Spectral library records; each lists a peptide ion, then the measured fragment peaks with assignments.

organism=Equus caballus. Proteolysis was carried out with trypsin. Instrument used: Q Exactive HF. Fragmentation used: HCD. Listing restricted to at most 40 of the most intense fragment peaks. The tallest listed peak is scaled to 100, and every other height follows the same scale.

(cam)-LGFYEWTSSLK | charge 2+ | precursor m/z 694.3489
  110.071   9
  120.081   42 "imm(F)"
  129.102   22 "y1-18"
  130.086   9 "y1-17"
  136.076   25 "imm(Y)"
  143.118   100 "a1"
  145.061   10
  147.112   11 "y1"
  159.076   11
  159.092   15 "imm(W)"
  171.113   14 "b1"
  173.128   22 "int(SL-28)"
  175.119   14
  183.113   8 "int(SL-18)"
  183.149   7
  200.140   18 "a2"
  201.123   10 "int(SL)"
  204.135   7
  228.135   39 "b2"
  243.134   8
  258.145   10
  286.139   8
  300.155   30
  301.187   7
  301.440   8
  373.173   9
  434.261   10 "y4"
  535.311   14 "y5"
  550.271   8
  551.336   12
  721.388   19 "y6"
  786.464   7
  850.430   13 "y7"
  862.431   8
  901.503   9
  911.509   29
  975.510   17
  1013.494   15 "y8"
  1160.547   12
  1217.581   16 "y10"
Confidence in the match: 0.85